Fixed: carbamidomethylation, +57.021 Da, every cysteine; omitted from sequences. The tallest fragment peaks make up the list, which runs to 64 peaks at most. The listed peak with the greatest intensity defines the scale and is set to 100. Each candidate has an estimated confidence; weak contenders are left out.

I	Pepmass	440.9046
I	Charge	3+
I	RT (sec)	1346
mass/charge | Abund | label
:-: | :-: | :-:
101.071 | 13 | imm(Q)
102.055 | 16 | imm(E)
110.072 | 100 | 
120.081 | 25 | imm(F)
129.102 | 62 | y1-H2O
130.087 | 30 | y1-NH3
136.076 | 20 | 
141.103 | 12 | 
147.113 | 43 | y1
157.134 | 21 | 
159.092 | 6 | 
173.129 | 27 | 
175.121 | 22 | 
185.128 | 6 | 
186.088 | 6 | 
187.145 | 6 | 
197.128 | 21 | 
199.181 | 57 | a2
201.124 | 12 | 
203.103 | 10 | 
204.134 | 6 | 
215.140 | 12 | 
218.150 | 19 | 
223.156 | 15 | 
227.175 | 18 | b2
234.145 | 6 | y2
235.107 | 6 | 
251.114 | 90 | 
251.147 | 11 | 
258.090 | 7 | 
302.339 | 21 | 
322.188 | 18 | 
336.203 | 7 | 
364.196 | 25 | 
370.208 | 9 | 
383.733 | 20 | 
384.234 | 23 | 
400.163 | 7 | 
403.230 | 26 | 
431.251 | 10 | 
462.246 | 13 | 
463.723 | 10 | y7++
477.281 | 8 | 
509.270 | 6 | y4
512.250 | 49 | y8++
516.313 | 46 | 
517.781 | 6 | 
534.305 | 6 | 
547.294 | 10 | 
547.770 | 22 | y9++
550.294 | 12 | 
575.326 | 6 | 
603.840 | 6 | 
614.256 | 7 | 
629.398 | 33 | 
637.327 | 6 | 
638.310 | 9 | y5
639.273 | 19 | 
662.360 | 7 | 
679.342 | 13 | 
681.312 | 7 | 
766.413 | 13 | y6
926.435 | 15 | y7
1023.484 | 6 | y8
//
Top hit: LIAPCKEQFSK [0.99]
Modified residues: only the fixed ones
Molecular formula: C59H97N15O17S
Calculated monoisotopic mass: 1319.6908 Da
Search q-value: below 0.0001
Protein's organism: Giardia duodenalis
Measured neutral mass: 1319.692 Da
Order taken from the database: Q8-F9

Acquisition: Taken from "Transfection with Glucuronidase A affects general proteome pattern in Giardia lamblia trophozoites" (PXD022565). Sample organism: Giardia duodenalis assemblage B. Sample details: strain: WBC6; material: trophozoites; genotype: wild type (untransfected); medium: modified TYI-S-33. enzyme=trypsin. The instrument was Q Exactive HF, and the fragmentation method was HCD.